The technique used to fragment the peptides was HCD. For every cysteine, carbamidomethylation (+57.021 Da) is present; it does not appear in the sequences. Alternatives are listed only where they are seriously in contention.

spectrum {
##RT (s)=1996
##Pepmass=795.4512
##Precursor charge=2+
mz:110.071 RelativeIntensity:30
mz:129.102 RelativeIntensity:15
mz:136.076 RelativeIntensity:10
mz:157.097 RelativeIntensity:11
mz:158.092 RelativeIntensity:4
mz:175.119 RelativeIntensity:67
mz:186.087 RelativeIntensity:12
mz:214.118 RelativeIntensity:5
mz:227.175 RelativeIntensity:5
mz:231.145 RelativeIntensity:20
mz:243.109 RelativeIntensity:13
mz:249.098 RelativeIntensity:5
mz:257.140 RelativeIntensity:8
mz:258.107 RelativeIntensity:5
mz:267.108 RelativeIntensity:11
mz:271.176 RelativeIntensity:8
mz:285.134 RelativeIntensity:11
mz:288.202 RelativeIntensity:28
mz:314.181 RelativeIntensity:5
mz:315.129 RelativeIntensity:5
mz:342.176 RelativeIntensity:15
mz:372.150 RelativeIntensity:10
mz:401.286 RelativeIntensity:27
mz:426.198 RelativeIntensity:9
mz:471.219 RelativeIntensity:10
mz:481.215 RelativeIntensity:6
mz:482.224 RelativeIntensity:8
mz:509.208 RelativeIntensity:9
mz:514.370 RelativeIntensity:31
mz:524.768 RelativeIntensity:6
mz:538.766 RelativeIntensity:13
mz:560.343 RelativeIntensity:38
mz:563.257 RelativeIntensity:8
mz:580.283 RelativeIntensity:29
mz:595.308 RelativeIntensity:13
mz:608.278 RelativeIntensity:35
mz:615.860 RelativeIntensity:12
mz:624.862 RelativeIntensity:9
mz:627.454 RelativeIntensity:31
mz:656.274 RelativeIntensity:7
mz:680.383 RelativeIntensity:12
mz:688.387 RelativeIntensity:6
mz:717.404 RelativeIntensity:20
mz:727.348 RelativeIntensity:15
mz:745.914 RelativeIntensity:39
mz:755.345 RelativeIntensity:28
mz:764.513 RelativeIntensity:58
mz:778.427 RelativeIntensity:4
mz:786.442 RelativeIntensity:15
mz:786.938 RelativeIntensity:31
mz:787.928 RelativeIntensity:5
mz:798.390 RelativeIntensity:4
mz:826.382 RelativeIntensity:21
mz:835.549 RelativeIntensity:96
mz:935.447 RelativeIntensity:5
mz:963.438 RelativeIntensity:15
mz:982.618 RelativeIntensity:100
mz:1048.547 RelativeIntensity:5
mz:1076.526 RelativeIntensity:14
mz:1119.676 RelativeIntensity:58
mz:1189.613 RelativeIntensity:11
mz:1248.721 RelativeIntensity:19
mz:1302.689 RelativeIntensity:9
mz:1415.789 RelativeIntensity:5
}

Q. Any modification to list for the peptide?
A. No, none.

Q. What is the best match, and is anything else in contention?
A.
* VGGQEHFAHLLILR - 0.99

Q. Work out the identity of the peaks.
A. H immonium = 110.071; a2 = 129.102; b2 = 157.097; y1-17 = 158.092; y1 = 175.119; int GQ = 186.087; b3 = 214.118; int LL = 227.175; int GGQ = 243.109; int EH-18 = 249.098; int HF-28 = 257.140; int QE = 258.107; int EH = 267.108; y2-17 = 271.176; int HF = 285.134; y2 = 288.202; a4 = 314.181; int GQE = 315.129; b4 = 342.176; int GGQE = 372.150; y3 = 401.286; b5 = 471.219; b9^2 = 482.224; y4 = 514.370; b10^2 = 538.766; y9^2 = 560.343; a6 = 580.283; b11^2 = 595.308; b6 = 608.278; y10-18^2 = 615.860; y10^2 = 624.862; y5 = 627.454; y11-17^2 = 680.383; y12^2 = 717.404; a7 = 727.348; y13^2 = 745.914; b7 = 755.345; y6 = 764.513; precursor-18^2 = 786.442; precursor-17^2 = 786.938; a8 = 798.390; b8 = 826.382; y7 = 835.549; a9 = 935.447; b9 = 963.438; y8 = 982.618; b10 = 1076.526; y9 = 1119.676; b11 = 1189.613; y10 = 1248.721; b12 = 1302.689; b13 = 1415.789

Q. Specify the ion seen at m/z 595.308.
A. Ion b11^2 is the peak at m/z 595.308: the first 11 residues (VGGQEHFAHLL), charge 2+.

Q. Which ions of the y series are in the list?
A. y1, y2, y3, y4, y5, y6, y7, y8, y9, y10, y12 and y13.

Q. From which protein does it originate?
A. Alpha-1-acid glycoprotein 1 (ORM1, P02763), residues 110 to 123.